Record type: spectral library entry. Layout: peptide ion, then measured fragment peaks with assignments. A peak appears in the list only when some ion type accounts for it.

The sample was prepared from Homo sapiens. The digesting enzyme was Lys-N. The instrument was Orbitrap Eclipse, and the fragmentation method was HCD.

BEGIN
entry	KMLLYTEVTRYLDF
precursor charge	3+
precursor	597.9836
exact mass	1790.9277
120.08; 100 (F immonium)
129.11; 15 (R immonium)
136.08; 69 (Y immonium)
166.09; 95 (y1)
281.11; 42 (y2)
486.31; 25 (b4)
618.34; 32 (b10^2)
713.37; 24 (y5)
756.43; 20 (b12^2)
814.41; 79 (y6)
913.48; 34 (y7)
978.54; 21 (b8)
1042.53; 26 (y8)
END
Estimated confidence: secure

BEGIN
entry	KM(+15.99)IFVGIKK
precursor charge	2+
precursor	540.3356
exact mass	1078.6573
129.10; 100 (y1-H2O)
130.09; 12 (y1-NH3)
147.11; 17 (y1)
275.21; 12 (y2)
276.14; 7 (b2)
508.33; 9 (prec-CH4SO^2)
531.82; 9 (prec-NH3^2)
691.45; 13 (y6)
692.38; 8 (b6)
804.54; 16 (y7)
887.57; 22 (y8-CH4SO)
951.56; 14 (y8)
END
Estimated confidence: secure